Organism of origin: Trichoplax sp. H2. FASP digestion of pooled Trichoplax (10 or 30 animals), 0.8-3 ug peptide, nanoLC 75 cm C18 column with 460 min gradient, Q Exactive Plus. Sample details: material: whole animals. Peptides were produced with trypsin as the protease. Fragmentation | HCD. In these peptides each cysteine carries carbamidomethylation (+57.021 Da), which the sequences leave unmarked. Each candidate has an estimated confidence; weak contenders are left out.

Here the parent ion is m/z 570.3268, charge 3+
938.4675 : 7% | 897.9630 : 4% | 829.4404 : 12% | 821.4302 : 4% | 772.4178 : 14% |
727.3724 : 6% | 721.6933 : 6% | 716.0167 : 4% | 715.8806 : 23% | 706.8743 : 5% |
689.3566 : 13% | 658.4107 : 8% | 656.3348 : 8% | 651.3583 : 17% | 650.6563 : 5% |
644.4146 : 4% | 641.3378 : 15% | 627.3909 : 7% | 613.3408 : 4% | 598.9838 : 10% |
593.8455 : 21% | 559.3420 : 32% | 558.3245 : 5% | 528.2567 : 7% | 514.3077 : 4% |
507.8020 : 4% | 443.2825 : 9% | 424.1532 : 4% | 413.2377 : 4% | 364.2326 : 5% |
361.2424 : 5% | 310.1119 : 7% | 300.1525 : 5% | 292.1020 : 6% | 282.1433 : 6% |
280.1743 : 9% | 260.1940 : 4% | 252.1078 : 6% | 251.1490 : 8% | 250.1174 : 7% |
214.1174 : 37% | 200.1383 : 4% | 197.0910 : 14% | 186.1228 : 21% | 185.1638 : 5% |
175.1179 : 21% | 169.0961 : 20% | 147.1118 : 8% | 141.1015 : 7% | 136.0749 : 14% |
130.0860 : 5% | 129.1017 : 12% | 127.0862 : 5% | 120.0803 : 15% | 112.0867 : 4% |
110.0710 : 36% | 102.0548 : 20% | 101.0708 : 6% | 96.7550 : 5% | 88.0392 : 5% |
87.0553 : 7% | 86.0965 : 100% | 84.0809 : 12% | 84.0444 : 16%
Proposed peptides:
1. NYLHLPAEIVPTTLK, 99%
Chemical formula: C80H129N19O22
Precursor mass error: +1.5 ppm
Explained intensity: 47%
Bonds covered: 8 of 14
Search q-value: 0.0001
Residues the ladder does not order: N1-H4, P6-E8, P11-T12
Identified fragments:
m/z 147.11: y1
m/z 260.19: y2
m/z 361.24: y3
m/z 559.34: y5
m/z 280.17: y5(2+)
m/z 658.41: y6
m/z 528.26: b4
m/z 641.34: b5
m/z 938.47: b8
m/z 129.10: y1-H2O
m/z 130.09: y1-NH3
m/z 87.06: a1
m/z 250.12: a2
m/z 613.34: a5
m/z 282.14: int. PTT-H2O
m/z 300.15: int. PTT
m/z 364.23: int. LHL
m/z 413.24: int. AEIV
m/z 84.04: imm. E-H2O
m/z 84.08: imm. K-NH3
m/z 86.10: imm. L/I
m/z 102.05: imm. E
m/z 110.07: imm. H
m/z 136.07: imm. Y